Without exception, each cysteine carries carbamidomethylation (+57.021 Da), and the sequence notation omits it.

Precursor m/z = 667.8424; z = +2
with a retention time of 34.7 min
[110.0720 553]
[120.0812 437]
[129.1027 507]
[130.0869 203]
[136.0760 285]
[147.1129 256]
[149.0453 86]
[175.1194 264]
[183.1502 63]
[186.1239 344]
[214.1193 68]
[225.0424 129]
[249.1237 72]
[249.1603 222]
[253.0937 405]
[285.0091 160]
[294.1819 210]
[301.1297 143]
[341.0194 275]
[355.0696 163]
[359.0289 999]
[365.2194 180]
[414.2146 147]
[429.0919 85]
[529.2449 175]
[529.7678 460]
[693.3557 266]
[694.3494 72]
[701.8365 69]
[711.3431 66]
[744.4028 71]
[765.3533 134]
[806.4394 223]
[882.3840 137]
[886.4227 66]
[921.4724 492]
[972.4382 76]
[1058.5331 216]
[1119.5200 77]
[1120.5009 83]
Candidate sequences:
- LYHDIAQQ[+0.9840]AFK [0.55]
- LYHDIAQ[+0.9840]QAFK [0.45]
Too few site-determining ions to place the modification firmly.
Assigned peaks for the first candidate: 110.0720: immonium H, 120.0812: immonium F, 129.1027: y1-H2O, 130.0869: y1-NH3, 136.0760: immonium Y, 147.1129: y1, 249.1603: a2, 253.0937: int(HD), 294.1819: y2, 301.1297: int(YH), 365.2194: y3, 414.2146: b3, 529.2449: b4, 529.7678: y9++, 693.3557: y6, 806.4394: y7, 921.4724: y8, 1058.5331: y9

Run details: This sample is of Homo sapiens origin. Cleaved with trypsin. The fragmentation method was HCD.